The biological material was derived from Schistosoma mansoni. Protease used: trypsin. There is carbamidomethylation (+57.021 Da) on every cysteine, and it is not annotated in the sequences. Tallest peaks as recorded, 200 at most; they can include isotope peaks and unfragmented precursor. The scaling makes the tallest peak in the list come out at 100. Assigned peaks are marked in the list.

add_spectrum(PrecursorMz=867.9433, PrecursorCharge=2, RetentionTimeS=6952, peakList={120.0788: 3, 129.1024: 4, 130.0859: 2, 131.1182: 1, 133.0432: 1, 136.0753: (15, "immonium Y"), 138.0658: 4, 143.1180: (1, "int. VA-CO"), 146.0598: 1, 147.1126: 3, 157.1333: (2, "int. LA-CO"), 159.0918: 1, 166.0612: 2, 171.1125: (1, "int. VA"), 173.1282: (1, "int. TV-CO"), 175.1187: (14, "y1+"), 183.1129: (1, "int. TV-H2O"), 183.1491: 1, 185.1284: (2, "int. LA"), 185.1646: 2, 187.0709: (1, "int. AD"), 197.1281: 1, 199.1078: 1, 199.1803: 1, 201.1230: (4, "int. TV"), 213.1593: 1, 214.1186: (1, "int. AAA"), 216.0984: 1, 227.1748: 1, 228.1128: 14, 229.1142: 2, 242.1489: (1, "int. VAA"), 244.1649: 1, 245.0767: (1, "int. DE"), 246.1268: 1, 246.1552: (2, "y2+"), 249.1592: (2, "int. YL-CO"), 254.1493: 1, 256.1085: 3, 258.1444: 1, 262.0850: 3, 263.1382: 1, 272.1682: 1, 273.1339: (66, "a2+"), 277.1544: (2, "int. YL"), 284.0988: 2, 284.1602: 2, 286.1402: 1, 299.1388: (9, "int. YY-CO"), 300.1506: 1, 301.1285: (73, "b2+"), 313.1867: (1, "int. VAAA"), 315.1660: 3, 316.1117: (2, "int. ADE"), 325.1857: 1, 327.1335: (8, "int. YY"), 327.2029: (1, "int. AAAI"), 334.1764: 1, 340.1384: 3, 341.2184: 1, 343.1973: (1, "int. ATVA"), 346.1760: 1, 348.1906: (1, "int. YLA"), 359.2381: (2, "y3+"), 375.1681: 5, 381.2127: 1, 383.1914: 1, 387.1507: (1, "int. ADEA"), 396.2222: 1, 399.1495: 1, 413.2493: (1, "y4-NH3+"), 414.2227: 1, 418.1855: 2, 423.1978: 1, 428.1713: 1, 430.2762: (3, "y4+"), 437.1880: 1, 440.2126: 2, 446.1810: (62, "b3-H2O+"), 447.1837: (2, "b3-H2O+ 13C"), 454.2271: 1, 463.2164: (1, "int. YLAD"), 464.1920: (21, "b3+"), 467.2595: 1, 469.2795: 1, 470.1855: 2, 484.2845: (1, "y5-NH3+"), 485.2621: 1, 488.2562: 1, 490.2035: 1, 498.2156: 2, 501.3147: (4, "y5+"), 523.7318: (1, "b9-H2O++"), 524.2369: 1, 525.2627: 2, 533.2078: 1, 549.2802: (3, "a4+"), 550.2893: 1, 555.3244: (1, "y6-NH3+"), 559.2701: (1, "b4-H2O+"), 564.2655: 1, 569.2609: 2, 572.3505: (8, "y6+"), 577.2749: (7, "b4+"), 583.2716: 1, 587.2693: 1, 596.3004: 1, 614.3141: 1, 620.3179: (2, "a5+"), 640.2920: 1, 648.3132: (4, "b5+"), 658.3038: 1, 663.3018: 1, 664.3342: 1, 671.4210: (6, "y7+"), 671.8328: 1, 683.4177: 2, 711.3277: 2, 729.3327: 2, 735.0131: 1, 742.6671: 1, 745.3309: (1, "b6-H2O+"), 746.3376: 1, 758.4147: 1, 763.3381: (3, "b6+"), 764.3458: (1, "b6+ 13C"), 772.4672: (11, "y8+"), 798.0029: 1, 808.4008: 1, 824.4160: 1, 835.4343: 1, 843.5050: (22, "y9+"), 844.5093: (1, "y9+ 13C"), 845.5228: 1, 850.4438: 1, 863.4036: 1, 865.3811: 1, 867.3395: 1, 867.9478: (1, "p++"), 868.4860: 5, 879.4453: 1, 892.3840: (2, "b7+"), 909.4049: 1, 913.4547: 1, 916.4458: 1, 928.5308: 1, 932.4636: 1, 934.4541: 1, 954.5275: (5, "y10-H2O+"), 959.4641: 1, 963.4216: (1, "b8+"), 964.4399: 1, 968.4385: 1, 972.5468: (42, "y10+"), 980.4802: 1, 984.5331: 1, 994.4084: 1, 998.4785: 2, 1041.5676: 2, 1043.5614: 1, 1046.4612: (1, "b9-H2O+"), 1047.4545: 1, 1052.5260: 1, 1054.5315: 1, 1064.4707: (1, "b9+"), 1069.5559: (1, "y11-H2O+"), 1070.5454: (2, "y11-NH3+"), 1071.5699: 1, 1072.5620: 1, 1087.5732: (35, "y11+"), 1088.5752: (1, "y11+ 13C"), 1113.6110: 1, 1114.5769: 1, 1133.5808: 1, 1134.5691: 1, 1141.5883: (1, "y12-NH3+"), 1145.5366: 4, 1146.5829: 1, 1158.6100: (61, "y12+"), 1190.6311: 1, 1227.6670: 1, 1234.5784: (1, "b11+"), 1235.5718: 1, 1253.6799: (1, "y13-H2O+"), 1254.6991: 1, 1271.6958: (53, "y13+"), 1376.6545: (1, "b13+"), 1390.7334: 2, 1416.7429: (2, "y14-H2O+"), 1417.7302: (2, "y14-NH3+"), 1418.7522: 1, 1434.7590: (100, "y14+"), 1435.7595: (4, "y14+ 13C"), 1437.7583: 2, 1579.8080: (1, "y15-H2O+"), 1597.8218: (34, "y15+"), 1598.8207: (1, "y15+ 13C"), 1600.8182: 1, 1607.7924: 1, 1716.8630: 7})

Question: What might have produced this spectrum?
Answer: HYYLADEATVAAAIAR (confidence 99%)

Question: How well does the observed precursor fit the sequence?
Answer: Theory gives m/z 867.9441; the error is then -0.9 ppm.

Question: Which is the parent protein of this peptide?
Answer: 2,3-bisphosphoglycerate-dependent phosphoglycerate mutase (Smp_096760, G4VJD5), residues 227 to 242.

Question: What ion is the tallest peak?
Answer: What appears at m/z 1434.7590 is y14+, namely the last 14 residues (YLADEATVAAAIAR), charge 1+.

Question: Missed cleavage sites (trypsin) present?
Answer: It has none.